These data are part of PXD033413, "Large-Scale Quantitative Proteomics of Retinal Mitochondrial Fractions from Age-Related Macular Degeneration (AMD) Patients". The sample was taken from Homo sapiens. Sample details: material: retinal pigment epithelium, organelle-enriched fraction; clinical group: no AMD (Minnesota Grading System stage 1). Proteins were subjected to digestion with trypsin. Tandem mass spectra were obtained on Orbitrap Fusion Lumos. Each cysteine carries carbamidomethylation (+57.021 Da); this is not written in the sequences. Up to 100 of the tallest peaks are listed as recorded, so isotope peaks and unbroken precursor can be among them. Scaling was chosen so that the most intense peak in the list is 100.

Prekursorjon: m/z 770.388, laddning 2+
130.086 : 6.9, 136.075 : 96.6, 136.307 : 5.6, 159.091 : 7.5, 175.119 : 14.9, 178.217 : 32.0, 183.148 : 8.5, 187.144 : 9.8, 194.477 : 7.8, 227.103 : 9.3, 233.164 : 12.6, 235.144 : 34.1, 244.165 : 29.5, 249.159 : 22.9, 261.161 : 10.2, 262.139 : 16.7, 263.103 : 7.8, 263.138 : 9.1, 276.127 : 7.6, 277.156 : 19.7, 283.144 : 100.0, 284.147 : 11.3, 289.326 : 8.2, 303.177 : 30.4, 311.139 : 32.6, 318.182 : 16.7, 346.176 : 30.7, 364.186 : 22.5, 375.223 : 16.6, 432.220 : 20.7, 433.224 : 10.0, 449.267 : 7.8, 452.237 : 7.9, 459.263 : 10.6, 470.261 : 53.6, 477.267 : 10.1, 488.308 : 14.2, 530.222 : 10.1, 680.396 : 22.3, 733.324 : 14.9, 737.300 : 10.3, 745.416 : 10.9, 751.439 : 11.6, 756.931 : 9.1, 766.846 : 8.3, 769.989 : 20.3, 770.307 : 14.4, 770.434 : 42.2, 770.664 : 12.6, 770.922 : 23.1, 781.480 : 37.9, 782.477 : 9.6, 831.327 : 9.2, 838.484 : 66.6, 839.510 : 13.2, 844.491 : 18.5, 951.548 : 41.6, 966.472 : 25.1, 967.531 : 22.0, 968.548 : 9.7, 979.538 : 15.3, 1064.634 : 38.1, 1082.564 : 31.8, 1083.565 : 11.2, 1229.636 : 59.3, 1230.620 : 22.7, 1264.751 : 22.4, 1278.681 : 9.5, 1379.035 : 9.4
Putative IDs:
1. YFFDEGPPVLLDK | 99%
Elemental formula: C75H106N14O21 | Calculated mass: 1538.7657 Da | Bonds covered: 6 of 12 | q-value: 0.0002 | Protein match: Retinol-binding protein 3 (RBP3, P10745) | Location: 1098-1110 | Termini: one end was not made by the enzyme | Stretches of unproven order: Y1-F2, D4-G6, P7-V9, D12-K13
Labelled peaks:
130.086  y1-NH3
136.075  immonium Y
262.139  y2
283.144  a2
284.147  a2+i
311.139  b2
375.223  y3
488.308  y4
781.480  y7
782.477  y7+i
1082.564  y10
1083.565  y10+i
1229.636  y11